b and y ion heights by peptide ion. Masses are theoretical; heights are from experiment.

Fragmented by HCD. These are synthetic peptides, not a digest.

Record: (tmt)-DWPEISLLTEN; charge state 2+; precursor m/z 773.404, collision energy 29
133.061 29 y1
262.103 25 y2
345.197 11 b1
363.151 46 y3
476.235 20 y4
531.276 29 b2
757.372 57 b4
870.456 73 b5
957.488 96 b6
1070.572 100 b7
1183.656 89 b8
1284.704 23 b9

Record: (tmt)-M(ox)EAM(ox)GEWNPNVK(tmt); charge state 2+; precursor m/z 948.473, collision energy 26
376.276 86 y1
377.206 14 b1
475.344 19 y2
506.248 19 b2
577.285 12 b3
686.440 100 y4
724.321 12 b4
800.483 30 y5
910.385 17 b6
986.562 34 y6
1096.464 12 b7
1172.626 18 y8
1210.507 51 b8
1319.661 14 y9
1390.699 20 y10
1520.671 28 b11

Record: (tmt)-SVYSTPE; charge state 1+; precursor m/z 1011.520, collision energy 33
245.113 21 y2
317.202 46 b1
346.161 3 y3
416.271 83 b2
579.334 81 b3
666.366 100 b4
767.414 98 b5

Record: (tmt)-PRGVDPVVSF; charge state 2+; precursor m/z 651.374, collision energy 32
166.086 11 y1
253.118 23 y2
352.187 3 y3
377.724 100 b5++
426.250 20 b6++
475.785 48 b7++
483.324 1 b2
525.319 43 b8++
548.308 9 y5
568.835 39 b9++
639.414 1 b4
754.441 61 b5
851.494 3 b6
950.562 37 b7
1049.630 19 b8
1136.662 2 b9

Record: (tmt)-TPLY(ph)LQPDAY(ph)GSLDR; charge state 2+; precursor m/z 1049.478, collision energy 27
175.119 28 y1
290.146 6 y2
331.218 100 b1
403.230 3 y3
541.355 11 b3
547.283 10 y5
784.384 10 b4
790.313 6 y6
861.350 44 y7
884.373 15 y14++
897.468 14 b5
1025.527 55 b6
1073.430 56 y9
1201.489 6 y10
1237.607 29 b8
1308.644 3 b9
1314.573 9 y11
1551.673 3 b10
1557.602 6 y12
1767.739 26 y14
1923.838 6 b14

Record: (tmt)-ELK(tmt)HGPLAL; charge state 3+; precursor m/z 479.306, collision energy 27
132.102 7 y1
203.139 9 y2
413.276 9 y4
415.281 16 b3++
470.297 12 y5
483.810 100 b4++
512.321 93 b5++
607.356 2 y6
617.390 23 b7++
652.908 21 b8++

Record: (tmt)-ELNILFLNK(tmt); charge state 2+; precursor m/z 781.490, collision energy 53
359.213 100 b1
376.276 12 y1
472.297 40 b2
490.319 8 y2
586.340 78 b3
603.403 3 y3
699.424 13 b4
750.471 1 y4
812.508 4 b5

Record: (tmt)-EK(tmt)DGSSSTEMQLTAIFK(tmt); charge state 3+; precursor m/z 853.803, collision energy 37
358.739 5 b2++
359.213 15 b1
376.276 100 y1
416.252 56 b3++
488.279 10 b5++
523.344 88 y2
531.795 17 b6++
575.311 29 b7++
625.835 25 b8++
636.428 35 y3
690.356 63 b9++
707.465 29 y4
716.471 5 b2
755.877 15 b10++
808.513 28 y5
819.906 9 b11++
831.498 23 b3
921.597 11 y6
1149.615 5 b7
1250.663 6 b8
1379.705 10 b9

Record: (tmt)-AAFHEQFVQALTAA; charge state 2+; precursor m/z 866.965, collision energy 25
301.207 1 b1
372.244 1 b2
446.261 2 y5
519.313 4 b3
530.774 32 b7++
574.320 4 y6
580.309 40 b8++
607.812 4 y11++
644.338 100 b9++
656.372 5 b4
679.856 1 b10++
681.346 1 y12++
785.414 6 b5
786.922 23 b12++
822.441 23 b13++
913.473 7 b6
1060.541 7 b7
1159.610 13 b8
1287.668 5 b9
1432.722 2 y13

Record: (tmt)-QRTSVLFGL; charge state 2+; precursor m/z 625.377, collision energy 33
132.102 11 y1
189.123 27 y2
336.192 24 y3
351.708 8 b4++
358.229 4 b1
401.243 20 b5++
449.276 7 y4
457.785 82 b6++
514.330 3 b2
531.319 100 b7++
559.830 64 b8++
615.378 1 b3
702.410 2 b4
801.478 10 b5
892.525 2 y8
914.562 21 b6
1061.630 7 b7
1118.652 3 b8

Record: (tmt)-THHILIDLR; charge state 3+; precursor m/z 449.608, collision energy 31
175.119 14 y1
234.642 2 b2++
288.203 100 y2
303.172 74 b3++
331.218 11 b1
359.714 26 b4++
403.230 5 y3
416.256 10 b5++
440.274 16 y7++
468.277 91 b2
472.798 1 b6++
516.314 13 y4
530.311 11 b7++
605.336 25 b3
629.398 60 y5
718.420 2 b4
742.482 26 y6
879.541 2 y7

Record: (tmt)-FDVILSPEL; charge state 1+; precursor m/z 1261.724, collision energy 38
358.197 3 y3
377.239 8 b1
492.266 100 b2
591.334 60 b3
704.418 38 b4
817.502 14 b5
904.534 4 b6